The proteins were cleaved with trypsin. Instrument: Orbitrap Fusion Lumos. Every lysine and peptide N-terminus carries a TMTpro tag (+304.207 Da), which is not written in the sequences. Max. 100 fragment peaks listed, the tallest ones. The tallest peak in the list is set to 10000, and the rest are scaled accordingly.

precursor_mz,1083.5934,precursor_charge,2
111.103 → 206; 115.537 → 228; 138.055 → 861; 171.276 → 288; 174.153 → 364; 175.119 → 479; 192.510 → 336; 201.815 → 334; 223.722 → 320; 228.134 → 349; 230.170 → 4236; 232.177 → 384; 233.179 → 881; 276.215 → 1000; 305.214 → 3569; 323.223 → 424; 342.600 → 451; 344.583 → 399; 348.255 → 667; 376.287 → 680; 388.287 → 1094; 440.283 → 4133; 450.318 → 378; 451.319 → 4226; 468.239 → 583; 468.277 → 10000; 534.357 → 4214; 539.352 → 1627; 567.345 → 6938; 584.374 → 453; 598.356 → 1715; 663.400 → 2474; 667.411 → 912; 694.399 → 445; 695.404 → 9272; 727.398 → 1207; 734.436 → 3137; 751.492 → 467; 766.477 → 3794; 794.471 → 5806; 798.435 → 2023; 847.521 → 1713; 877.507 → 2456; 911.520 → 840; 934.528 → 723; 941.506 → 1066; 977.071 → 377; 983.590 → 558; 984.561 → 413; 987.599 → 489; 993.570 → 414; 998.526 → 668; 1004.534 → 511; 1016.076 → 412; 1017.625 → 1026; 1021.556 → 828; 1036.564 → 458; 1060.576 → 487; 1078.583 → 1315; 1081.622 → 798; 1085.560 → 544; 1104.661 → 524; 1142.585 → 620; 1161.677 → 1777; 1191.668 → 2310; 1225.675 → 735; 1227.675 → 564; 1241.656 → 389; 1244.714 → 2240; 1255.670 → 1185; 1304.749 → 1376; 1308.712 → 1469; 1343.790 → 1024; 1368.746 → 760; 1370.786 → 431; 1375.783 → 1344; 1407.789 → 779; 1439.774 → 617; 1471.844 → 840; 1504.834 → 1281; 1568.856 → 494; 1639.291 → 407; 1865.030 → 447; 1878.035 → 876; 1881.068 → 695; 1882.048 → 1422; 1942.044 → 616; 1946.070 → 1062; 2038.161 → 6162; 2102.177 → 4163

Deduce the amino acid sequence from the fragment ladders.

The precursor at m/z 1083.5934, charge 2+, has a neutral mass of 2165.172 Da.

From a start of water plus a proton (19.018), the y ions read from the C-terminal end:
y1 451.319: +432.301 = K(+304.21)
y2 598.356: +147.037 = M(+15.99)
y3 727.398: +129.042 = E
y4 798.435: +71.037 = A
y5 911.520: +113.085 = L/I
y7 1081.622: +170.102 = a gap that may be A + V, or G + L/I (this step gives no order)
y9 1225.675: +144.053 = a gap that may be G + S (this step gives no order)
Taking the last y ion from MH+ leaves 940.50 = residues not identified by this step

b ions read from the N-terminal end; the starting point is a proton (1.007):
b1 468.277: +467.270 = Y with the terminal +304.21
b2 567.345: +99.068 = V
b3 695.404: +128.059 = Q
b4 794.471: +99.067 = V
b5 941.506: +147.035 = M(+15.99)
b6 998.526: +57.020 = G
b7 1085.560: +87.034 = S
b8 1142.585: +57.025 = G
b9 1255.670: +113.085 = L/I
b10 1368.746: +113.076 = L/I
b11 1439.774: +71.028 = A
Beyond the last b ion, up to the whole peptide (MH+, less water): 708.39 = residues not identified by this step

The matched peptide reads YVQVM(+15.99)GSGLLAEM(+15.99)K and has a calculated mass of 2165.172 Da. The masses do not tell L from I, so that choice is not read from the ladders.

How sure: 99%
Identified fragments: VQ internal 228.134; tag ion 305.214; a1 440.283; y1 451.319; b1 468.277; y2-CH4SO 534.357; a2 539.352; b2 567.345; y2 598.356; y3-CH4SO 663.400; a3 667.411; b3 695.404; y3 727.398; y4-CH4SO 734.436; a4 766.477; b4 794.471; y4 798.435; y5-CH4SO 847.521; b5-CH4SO 877.507; y5 911.520; b6-CH4SO 934.528; b5 941.506; b6 998.526; y7-CH4SO 1017.625; b7-CH4SO 1021.556; b8-CH4SO 1078.583; y7 1081.622; b7 1085.560; y8-CH4SO 1104.661; b8 1142.585; y9-CH4SO 1161.677; b9-CH4SO 1191.668; y9 1225.675; a9 1227.675; b9 1255.670; b10-CH4SO 1304.749; y10-CH4SO 1308.712; b10 1368.746; b11-CH4SO 1375.783; y11-CH4SO 1407.789; b11 1439.774; b12-CH4SO 1504.834